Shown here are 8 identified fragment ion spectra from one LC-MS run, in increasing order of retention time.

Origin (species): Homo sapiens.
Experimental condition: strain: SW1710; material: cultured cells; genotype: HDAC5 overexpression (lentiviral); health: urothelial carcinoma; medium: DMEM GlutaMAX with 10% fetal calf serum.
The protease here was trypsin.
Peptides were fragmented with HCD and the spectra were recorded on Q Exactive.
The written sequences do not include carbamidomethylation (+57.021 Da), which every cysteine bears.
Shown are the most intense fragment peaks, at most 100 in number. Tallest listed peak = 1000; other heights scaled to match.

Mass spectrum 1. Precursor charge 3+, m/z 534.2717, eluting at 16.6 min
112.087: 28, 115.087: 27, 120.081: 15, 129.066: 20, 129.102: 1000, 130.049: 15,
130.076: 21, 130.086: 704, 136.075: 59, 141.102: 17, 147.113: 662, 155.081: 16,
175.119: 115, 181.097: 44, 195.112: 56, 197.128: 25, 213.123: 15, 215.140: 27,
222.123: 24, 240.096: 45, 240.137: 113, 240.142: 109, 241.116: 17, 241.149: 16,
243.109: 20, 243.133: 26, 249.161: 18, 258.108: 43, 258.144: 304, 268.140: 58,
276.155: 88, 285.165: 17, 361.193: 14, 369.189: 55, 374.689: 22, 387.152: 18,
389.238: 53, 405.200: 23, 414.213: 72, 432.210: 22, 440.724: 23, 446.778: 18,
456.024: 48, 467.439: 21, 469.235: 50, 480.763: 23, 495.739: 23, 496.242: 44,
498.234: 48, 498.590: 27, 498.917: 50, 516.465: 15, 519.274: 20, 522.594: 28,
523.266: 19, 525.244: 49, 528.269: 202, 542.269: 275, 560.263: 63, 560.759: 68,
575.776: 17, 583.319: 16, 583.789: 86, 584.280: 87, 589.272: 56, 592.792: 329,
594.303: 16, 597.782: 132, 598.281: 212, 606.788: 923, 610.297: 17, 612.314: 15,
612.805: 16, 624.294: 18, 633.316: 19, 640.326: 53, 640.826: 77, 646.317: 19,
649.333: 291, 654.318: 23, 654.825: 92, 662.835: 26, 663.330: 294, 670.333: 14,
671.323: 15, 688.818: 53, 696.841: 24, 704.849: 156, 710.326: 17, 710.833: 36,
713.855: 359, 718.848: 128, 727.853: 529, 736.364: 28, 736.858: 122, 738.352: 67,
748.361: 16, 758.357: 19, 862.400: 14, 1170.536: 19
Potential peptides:
#1 QREQQRQEELEK | 99%
PTMs: none | Calculated monoisotopic mass: 1599.7965 Da | Error: -2.0 ppm | Bonds covered: 6 of 11 | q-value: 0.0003 | From protein: Histone deacetylase 5 (HDAC5, Q9UQL6) | Precursor neutral mass: 1599.793 Da | Order not shown by the fragments: Q1-R2, Q5-E9
Annotated peaks: 129.102 = y1-H2O, 606.788 = b9 2+, 130.086 = y1-NH3, 147.113 = y1, 727.853 = b11 2+, 258.144 = y2-H2O, 663.330 = b10 2+, 542.269 = b4, 598.281 = b9-NH3 2+, 528.269 = parent-H2O 3+, 597.782 = b9-H2O 2+, 718.848 = b11-H2O 2+, 276.155 = y2, 414.213 = b3, 268.140 = b2-NH3, 389.238 = y3, 469.235 = b7-NH3 2+, 525.244 = b4-NH3, 240.096 = internal-EQ-H2O, 258.108 = internal-EQ, 112.087 = imm R-NH3, 215.140 = internal-EL-CO, 243.133 = internal-EL, 405.200 = b6-NH3 2+, 758.357 = y6-NH3, 387.152 = internal-QEE, 285.165 = b2, 594.303 = y9 2+

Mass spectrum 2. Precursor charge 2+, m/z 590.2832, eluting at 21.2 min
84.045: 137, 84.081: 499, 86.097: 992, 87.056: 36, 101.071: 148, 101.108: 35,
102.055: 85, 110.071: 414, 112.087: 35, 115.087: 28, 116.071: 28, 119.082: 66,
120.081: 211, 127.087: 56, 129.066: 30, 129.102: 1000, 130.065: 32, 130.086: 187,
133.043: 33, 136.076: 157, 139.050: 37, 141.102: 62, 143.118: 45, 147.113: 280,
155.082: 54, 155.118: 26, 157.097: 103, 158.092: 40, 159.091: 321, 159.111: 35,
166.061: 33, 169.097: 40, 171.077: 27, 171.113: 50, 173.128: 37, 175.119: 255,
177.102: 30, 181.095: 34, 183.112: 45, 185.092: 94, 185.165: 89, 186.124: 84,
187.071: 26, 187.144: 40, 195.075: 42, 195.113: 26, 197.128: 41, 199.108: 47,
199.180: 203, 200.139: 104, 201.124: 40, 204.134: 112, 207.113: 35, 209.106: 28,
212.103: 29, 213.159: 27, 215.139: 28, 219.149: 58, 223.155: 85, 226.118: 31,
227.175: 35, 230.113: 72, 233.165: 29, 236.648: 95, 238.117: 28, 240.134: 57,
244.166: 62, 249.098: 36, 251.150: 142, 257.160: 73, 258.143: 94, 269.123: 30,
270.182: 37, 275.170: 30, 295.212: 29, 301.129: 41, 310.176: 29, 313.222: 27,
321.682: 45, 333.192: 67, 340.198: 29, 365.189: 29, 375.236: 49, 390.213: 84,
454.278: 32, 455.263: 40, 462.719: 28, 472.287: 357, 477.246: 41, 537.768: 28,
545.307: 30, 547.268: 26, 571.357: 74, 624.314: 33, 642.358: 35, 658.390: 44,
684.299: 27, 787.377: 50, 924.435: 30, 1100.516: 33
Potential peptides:
#1 SPAHYAGYWK | 99%
PTMs: none | Calculated monoisotopic mass: 1178.5509 Da | Error: +0.8 ppm | Bonds covered: 6 of 9 | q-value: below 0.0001 | From protein: Enoyl-CoA delta isomerase 1, mitochondrial (ECI1, P42126) | Precursor neutral mass: 1178.552 Da | Order not shown by the fragments: S1-P2, A6-Y8
Annotated peaks: 129.102 = y1-H2O, 84.081 = imm K-NH3, 110.071 = imm H, 159.091 = imm W, 147.113 = y1, 130.086 = y1-NH3, 136.076 = imm Y, 157.097 = a2, 185.092 = b2, 333.192 = y2, 787.377 = y6, 101.108 = imm K, 624.314 = y5, 924.435 = y7, 462.719 = y7 2+, 238.117 = b3-H2O

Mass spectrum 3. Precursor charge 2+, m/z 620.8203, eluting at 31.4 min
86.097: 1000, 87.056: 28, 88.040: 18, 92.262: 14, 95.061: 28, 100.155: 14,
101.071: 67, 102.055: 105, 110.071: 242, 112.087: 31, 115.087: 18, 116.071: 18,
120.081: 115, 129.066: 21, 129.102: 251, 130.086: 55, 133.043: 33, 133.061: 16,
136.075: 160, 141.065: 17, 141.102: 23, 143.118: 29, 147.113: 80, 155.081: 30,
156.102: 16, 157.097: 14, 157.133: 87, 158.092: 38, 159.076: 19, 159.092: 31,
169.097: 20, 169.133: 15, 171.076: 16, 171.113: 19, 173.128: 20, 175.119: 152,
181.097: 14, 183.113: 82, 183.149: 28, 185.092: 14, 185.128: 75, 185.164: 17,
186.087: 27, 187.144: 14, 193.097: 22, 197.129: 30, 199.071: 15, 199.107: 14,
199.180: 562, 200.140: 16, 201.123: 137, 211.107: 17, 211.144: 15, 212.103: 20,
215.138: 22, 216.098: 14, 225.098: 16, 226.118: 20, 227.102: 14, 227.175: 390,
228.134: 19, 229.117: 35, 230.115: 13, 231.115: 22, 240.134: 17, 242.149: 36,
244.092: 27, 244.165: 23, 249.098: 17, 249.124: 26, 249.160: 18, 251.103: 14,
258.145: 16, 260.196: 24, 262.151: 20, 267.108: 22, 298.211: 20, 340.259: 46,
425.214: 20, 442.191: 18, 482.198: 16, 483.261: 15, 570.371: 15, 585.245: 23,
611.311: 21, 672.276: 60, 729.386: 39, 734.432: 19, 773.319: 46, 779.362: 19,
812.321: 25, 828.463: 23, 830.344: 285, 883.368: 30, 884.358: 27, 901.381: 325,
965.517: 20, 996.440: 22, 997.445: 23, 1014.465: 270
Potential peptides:
#1 LIIAGTSCYSR | 99%
PTMs: only the fixed ones | Calculated monoisotopic mass: 1239.6282 Da | Error: -1.7 ppm | Bonds covered: 9 of 10 | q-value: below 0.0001 | From protein: Serine hydroxymethyltransferase, cytosolic (SHMT1, P34896) | Precursor neutral mass: 1239.626 Da | Order not shown by the fragments: none
Annotated peaks: 86.097 = imm L/I, 199.180 = a2, 227.175 = b2, 901.381 = y8, 830.344 = y7, 1014.465 = y9, 136.075 = imm Y, 175.119 = y1, 157.133 = internal-IA-CO, 185.128 = internal-IA, 101.071 = internal-AG-CO, 672.276 = y5, 340.259 = b3, 773.319 = y6, 158.092 = y1-NH3, 242.149 = internal-IAG, 133.043 = imm C(cam), 112.087 = imm R-NH3, 883.368 = y8-H2O, 884.358 = y8-NH3, 585.245 = y4, 997.445 = y9-NH3, 129.066 = internal-AG, 298.211 = internal-IIA, 212.103 = internal-AGT-H2O, 262.151 = y2, 425.214 = y3, 159.076 = internal-GT, 442.191 = y8-H2O 2+, 141.065 = internal-GT-H2O, 251.103 = internal-YS, 230.115 = internal-AGT

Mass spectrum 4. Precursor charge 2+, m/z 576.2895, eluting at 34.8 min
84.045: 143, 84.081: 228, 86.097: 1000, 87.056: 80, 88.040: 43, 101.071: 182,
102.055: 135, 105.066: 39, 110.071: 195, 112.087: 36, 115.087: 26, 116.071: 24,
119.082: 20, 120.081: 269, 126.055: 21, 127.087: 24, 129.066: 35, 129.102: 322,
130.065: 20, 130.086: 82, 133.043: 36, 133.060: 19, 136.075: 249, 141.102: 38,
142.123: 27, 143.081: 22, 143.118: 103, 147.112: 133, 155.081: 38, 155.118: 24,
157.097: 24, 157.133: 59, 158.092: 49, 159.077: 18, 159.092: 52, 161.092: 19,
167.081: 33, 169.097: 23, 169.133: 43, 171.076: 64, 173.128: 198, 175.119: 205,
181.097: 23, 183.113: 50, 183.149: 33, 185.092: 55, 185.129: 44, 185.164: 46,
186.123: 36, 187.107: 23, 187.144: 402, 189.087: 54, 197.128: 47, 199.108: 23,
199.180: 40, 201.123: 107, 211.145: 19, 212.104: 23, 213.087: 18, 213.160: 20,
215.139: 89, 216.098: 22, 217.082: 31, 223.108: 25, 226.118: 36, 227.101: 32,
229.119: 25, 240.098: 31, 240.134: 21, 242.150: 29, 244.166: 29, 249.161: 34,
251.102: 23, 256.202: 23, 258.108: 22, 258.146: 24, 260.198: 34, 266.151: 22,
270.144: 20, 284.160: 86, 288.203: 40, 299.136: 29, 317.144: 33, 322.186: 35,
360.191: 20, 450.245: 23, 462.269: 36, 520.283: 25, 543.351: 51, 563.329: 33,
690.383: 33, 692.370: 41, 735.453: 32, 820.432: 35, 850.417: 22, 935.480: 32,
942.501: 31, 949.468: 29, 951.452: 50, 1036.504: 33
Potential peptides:
#1 SITCLDISSR | 99%
PTMs: only the fixed ones | Calculated monoisotopic mass: 1150.5652 Da | Error: -0.7 ppm | Bonds covered: 5 of 9 | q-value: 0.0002 | From protein: Proteasomal ATPase-associated factor 1 (PAAF1, Q9BRP4) | Precursor neutral mass: 1150.564 Da | Order not shown by the fragments: S1-I2, L5-D6, I7-S9
Annotated peaks: 86.097 = imm L/I, 175.119 = y1, 173.128 = a2, 201.123 = b2, 284.160 = b3-H2O, 951.452 = y8, 183.113 = b2-H2O, 158.092 = y1-NH3, 88.040 = imm D, 133.043 = imm C(cam), 462.269 = y4, 112.087 = imm R-NH3, 690.383 = y6, 850.417 = y7

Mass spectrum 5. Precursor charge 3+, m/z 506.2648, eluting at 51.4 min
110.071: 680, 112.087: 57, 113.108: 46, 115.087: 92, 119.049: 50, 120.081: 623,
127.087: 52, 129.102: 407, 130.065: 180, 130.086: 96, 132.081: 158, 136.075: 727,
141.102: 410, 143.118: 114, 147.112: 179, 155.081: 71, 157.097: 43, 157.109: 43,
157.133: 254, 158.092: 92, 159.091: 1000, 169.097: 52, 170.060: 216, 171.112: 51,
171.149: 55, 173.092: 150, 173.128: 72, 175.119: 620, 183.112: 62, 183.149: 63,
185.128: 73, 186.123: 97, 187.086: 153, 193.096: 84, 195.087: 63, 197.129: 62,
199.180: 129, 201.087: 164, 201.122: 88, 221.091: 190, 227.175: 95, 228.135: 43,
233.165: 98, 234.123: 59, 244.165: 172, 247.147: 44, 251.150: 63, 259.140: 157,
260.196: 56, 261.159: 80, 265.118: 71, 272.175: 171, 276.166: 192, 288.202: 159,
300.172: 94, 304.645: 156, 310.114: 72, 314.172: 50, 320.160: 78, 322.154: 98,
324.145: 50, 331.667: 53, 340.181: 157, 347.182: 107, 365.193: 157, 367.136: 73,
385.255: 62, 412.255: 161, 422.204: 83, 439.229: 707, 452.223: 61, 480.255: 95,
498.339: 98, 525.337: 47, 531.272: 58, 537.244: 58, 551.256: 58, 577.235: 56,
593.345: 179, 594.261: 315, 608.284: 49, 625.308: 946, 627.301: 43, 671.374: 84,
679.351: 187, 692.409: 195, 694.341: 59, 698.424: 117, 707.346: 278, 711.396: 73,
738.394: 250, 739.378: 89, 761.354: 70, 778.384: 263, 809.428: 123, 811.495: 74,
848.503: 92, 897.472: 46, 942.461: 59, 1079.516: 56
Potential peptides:
#1 NLHGDGIALWYTR at M+1 | 90%
PTMs: none | Calculated monoisotopic mass: 1514.7630 Da | Bonds covered: 10 of 12 | Precursor neutral mass: 1515.773 Da (M+1 peak) | Order not shown by the fragments: N1-L2, G4-D5
Annotated peaks: 159.091 = imm W, 625.308 = y4, 136.075 = imm Y, 439.229 = y3, 110.071 = imm H, 175.119 = y1, 594.261 = b6, 707.346 = b7, 778.384 = b8, 157.133 = internal-IA-CO, 738.394 = y5, 276.166 = y2, 679.351 = a7, 272.175 = internal-LW-CO, 259.140 = y2-NH3, 365.193 = b3, 304.645 = y4-NH3 2+, 809.428 = y6, 143.118 = internal-GI-CO, 347.182 = b3-H2O, 300.172 = internal-LW, 158.092 = y1-NH3, 422.204 = y3-NH3, 185.128 = internal-IA, 367.136 = internal-HGDG, 310.114 = internal-HGD, 265.118 = internal-YT, 761.354 = b8-NH3, 251.150 = internal-LH, 195.087 = internal-HG, 537.244 = b5, 112.087 = imm R-NH3, 577.235 = b6-NH3, 171.112 = internal-GI, 608.284 = y4-NH3, 228.135 = b2, 157.109 = y1-H2O

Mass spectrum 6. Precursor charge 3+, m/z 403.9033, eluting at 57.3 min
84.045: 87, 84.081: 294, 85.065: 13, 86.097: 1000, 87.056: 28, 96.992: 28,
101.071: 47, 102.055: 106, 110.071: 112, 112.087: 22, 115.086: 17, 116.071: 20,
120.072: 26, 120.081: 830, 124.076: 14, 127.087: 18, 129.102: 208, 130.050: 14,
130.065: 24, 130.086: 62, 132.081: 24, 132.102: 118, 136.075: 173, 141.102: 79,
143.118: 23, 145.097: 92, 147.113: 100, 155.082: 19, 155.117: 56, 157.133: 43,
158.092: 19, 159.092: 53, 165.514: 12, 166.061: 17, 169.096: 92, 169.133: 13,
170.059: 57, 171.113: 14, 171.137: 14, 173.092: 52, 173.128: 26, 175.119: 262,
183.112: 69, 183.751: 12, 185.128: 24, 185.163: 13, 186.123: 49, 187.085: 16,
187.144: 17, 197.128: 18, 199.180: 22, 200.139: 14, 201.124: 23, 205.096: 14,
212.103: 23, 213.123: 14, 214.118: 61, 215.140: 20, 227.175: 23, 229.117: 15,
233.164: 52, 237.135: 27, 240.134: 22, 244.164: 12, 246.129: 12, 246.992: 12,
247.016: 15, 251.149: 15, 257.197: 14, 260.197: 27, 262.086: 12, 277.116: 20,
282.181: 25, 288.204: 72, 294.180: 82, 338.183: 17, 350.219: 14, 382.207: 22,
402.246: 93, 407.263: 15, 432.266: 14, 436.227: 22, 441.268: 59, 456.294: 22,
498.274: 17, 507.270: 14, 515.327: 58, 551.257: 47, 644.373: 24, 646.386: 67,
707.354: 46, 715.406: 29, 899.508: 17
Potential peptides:
#1 VNPALAELNLR | 99%
PTMs: none | Calculated monoisotopic mass: 1208.6877 Da | Error: +0.3 ppm | Bonds covered: 8 of 10 | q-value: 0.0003 | From protein: Ribonuclease inhibitor (RNH1, P13489) | Precursor neutral mass: 1208.688 Da | Order not shown by the fragments: V1-N2, P3-A4
Annotated peaks: 86.097 = imm L/I, 175.119 = y1, 102.055 = imm E, 402.246 = y3, 84.045 = imm E-H2O, 288.204 = y2, 214.118 = b2, 441.268 = y8-H2O 2+, 515.327 = y4, 186.123 = a2, 715.406 = y6, 87.056 = imm N, 282.181 = internal-PAL, 644.373 = y5, 382.207 = b4, 112.087 = imm R-NH3, 158.092 = y1-NH3

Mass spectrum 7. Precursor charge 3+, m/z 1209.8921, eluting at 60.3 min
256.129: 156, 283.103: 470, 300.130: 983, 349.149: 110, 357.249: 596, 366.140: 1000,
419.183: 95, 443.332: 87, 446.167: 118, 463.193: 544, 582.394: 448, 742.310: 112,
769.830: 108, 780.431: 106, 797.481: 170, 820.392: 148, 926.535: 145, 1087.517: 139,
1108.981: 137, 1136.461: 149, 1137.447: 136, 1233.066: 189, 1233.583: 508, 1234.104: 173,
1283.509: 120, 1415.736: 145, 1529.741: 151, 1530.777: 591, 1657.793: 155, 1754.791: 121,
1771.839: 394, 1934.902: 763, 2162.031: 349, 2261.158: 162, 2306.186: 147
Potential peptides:
#1 NGQYVACGSNCGVVNIYNQDSCLQETNPKPIK | 90%
PTMs: only the fixed ones | Calculated monoisotopic mass: 3626.6552 Da | Error: -0.2 ppm | Bonds covered: 12 of 31 | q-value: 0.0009 | From protein: U3 small nucleolar RNA-associated protein 18 homolog (UTP18, Q9Y5J1) | Precursor neutral mass: 3626.654 Da | Order not shown by the fragments: N1-Q3, V5-V13, N15-I16, D20-Q24, T26-N27, P28-K29, P30-K32
Annotated peaks: 300.130 = b3, 1934.902 = y16, 357.249 = y3, 463.193 = b4, 283.103 = b3-NH3, 582.394 = y5, 1771.839 = y15, 2162.031 = y18, 797.481 = y7, 2261.158 = y19, 1657.793 = y14, 1529.741 = y13, 820.392 = y14-H2O 2+, 926.535 = y8, 1754.791 = y15-NH3, 446.167 = b4-NH3, 349.149 = internal-GQY

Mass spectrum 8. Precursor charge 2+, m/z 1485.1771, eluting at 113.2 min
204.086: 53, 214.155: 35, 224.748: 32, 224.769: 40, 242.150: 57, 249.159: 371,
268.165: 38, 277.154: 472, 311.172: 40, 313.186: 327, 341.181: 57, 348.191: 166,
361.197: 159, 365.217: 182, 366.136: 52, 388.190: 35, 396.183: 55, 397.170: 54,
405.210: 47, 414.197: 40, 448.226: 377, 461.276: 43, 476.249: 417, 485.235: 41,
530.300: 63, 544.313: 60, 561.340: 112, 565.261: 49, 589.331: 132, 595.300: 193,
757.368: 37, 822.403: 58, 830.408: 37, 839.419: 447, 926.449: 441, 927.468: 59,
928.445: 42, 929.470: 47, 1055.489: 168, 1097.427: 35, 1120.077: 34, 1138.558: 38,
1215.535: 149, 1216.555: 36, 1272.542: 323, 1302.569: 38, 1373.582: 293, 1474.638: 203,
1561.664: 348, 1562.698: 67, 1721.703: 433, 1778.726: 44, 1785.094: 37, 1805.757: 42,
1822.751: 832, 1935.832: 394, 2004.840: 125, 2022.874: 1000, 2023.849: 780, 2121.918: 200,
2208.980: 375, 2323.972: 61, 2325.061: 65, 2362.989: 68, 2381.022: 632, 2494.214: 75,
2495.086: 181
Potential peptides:
#1 YLAQIGDSVSLTCSTTGCESPFFSWR | 99%
PTMs: only the fixed ones | Calculated monoisotopic mass: 2968.3371 Da | Error: +0.8 ppm | Bonds covered: 22 of 25 | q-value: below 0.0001 | From protein: Vascular cell adhesion protein 1 (VCAM1, P19320) | Precursor neutral mass: 2968.340 Da | Order not shown by the fragments: Y1-L2, P21-F22, W25-R26
Annotated peaks: 2022.874 = y17, 1822.751 = y15, 2381.022 = y21, 277.154 = b2, 839.419 = y6, 926.449 = y7, 1721.703 = y14, 476.249 = b4, 1935.832 = y16, 448.226 = y3, 2208.980 = y19, 249.159 = a2, 1561.664 = y13, 313.186 = internal-LAQ, 1272.542 = y10, 1373.582 = y11, 1474.638 = y12, 2121.918 = y18, 595.300 = y4, 1055.489 = y8, 348.191 = b3, 361.197 = y2, 1215.535 = y9, 589.331 = b5, 2004.840 = y17-H2O, 561.340 = a5, 2362.989 = y21-H2O, 2323.972 = y20, 822.403 = y6-NH3, 242.150 = internal-QI, 929.470 = b9-H2O, 414.197 = internal-QIGD, 1302.569 = y23-H2O 2+, 830.408 = b8-H2O, 214.155 = internal-QI-CO